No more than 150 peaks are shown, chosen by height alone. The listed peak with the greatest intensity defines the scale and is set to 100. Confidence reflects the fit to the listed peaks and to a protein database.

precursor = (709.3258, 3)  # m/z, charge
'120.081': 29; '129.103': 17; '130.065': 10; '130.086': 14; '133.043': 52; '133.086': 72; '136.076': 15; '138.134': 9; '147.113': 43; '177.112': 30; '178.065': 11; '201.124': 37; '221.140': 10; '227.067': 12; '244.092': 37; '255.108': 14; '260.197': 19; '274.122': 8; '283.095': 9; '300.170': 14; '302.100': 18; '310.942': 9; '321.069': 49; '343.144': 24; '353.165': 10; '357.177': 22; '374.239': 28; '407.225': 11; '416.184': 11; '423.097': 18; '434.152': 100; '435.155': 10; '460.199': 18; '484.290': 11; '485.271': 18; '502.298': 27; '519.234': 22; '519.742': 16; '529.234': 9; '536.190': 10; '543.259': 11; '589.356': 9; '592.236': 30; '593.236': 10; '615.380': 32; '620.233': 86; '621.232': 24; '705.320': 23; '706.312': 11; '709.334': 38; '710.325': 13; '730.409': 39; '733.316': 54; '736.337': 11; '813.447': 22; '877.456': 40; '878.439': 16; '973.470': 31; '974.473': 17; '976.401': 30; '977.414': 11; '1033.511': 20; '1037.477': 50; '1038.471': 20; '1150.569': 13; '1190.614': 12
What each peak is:
m/z 147.11: y1 +K
m/z 260.20: y2 +L
m/z 374.24: y3 +N
m/z 502.30: y4 +Q
m/z 615.38: y5 +L
m/z 730.41: y6 +D
m/z 877.46: y7 +M(+15.99)
m/z 1037.48: y8 +C(+57.02)
m/z 1150.57: y9 +L
m/z 321.07: b2 +C(+57.02)C(+57.02)
m/z 434.15: b3 +L
m/z 620.23: b4 +W
m/z 733.32: b5 +I
m/z 976.40: b7 +QD
m/z 129.10: y1-H2O
m/z 130.09: y1-NH3
m/z 484.29: y4-H2O
m/z 485.27: y4-NH3
m/z 813.45: y7-CH4SO
m/z 133.04: a1
m/z 592.24: a4
m/z 705.32: a5
m/z 244.09: int(QD)
m/z 274.12: int(C(+57.02)L)
m/z 300.17: int(LW)
m/z 357.18: int(IQD)
m/z 423.10: int(C(+57.02)M(+15.99)D)
m/z 460.20: int(C(+57.02)LW)
m/z 543.26: int(WIQD)
m/z 435.16: b3 13C
m/z 593.24: a4 13C
m/z 621.23: b4 13C
Candidate: C(+57.02)C(+57.02)LWIQDLC(+57.02)M(+15.99)DLQNLK - almost certain
PTMs: carbamidomethylation on C1, carbamidomethylation on C2, carbamidomethylation on C9 and oxidation on M10
Elemental formula: C89H144N24O28S4
Mass error: +4.3 ppm
Explained intensity: 62%
Bond coverage: 13 of 15
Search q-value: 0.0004
Protein match: Adenylosuccinate lyase (ADSL, P30566)
Protein's organism: Homo sapiens
Observed mass: 2124.956 Da

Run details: Organism(s): Homo sapiens. Digestion was done with trypsin. Instrument and fragmentation method: Q Exactive, HCD.